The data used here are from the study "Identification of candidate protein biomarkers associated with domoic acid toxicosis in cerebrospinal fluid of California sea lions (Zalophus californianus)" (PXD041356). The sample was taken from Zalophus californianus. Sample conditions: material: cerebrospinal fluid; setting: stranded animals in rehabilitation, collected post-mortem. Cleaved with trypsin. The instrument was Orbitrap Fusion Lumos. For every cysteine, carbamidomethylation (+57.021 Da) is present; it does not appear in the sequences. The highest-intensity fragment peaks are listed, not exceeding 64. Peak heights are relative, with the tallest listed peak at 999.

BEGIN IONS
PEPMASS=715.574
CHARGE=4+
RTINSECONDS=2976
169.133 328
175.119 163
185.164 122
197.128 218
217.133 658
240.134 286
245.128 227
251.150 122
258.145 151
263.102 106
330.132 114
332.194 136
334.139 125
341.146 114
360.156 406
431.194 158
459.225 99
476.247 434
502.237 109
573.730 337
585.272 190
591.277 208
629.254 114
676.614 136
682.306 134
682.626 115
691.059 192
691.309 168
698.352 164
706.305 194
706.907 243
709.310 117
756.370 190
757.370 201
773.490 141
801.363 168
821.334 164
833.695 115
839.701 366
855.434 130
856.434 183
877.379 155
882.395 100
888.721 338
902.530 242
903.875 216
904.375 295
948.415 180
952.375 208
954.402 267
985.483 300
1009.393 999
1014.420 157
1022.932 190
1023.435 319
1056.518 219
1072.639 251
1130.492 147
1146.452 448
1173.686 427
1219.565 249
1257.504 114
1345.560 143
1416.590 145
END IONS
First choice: VPFDAATLHTSTAMAAQHGMDDN[Deamidated]GSGQK - very strong, 99%
Mods: deamidation on N23
Elemental formula: C118H183N35O44S2
Calculated monoisotopic mass: 2858.2600 Da
Matched intensity: 46%
Cleavages seen: 15 of 27
Protein: Gelsolin (GSN, A0A6P9FCQ6)
Stretches of unproven order: V1-P2, F3-D4, A5-L8, S11-M14, A16-Q17, G24-S25, G26-K28
Marked peaks: a2 at 169.133 | b2 at 197.128 | y2-17 at 258.145 | y3 at 332.194 | FDA internal at 334.139 | PFD internal at 360.156 | PFDA internal at 431.194 | b4 at 459.225 | y5 at 476.247 | y11^2 at 573.730 | y6 at 591.277 | y12-17^2 at 629.254 | y7 at 706.305 | y8 at 821.334 | y18^2 at 903.875 | y18^2 M+1 at 904.375 | y9 at 952.375 | y19^2 at 954.402 | y10 at 1009.393 | y20-17^2 at 1014.420 | y20^2 at 1022.932 | y20^2 M+1 at 1023.435 | y11 at 1146.452 | y12-17 at 1257.504 | y13 at 1345.560 | y14 at 1416.590